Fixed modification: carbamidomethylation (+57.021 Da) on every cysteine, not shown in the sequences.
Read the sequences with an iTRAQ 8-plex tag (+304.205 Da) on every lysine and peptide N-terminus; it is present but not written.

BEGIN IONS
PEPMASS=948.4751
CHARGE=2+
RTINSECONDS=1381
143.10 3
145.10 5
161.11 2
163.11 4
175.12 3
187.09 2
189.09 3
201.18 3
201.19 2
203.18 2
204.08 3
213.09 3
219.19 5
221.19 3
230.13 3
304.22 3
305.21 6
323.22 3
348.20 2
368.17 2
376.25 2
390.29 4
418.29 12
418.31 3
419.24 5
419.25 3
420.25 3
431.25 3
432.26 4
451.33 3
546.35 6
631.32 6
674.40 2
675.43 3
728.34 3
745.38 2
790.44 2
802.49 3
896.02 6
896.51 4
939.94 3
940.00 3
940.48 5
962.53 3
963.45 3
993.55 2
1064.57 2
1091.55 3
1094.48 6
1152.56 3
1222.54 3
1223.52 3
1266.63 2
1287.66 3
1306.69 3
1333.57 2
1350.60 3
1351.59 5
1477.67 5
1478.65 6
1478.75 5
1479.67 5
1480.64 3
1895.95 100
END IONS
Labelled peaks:
* 175.12 = y1
* 305.21 = tag ion
* 418.29 = b1
* 419.25 = y3
* 546.35 = b2
* 631.32 = y5
* 674.40 = b3
* 728.34 = y6-NH3
* 745.38 = y6
* 802.49 = b4
* 963.45 = y8
* 1064.57 = b6
* 1094.48 = y9
* 1222.54 = y10
* 1333.57 = y11-NH3
* 1350.60 = y11
* 1478.65 = y12
* 1895.95 = prec
Likeliest peptide: IQQQMMSNPDLMR (confidence 0.99)
Intensity explained: 53%
Cleavages seen: 10 of 12
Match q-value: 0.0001
Observed mass: 1894.936 Da

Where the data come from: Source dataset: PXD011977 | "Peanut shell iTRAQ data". Source organism: Arachis hypogaea. Conditions of this sample: run type: fraction series; material: shell; extract: high-pH reversed-phase peptide fraction; itraq channels: mixed treatment conditions. The digest was prepared with trypsin. Instrument of acquisition: TripleTOF 5600.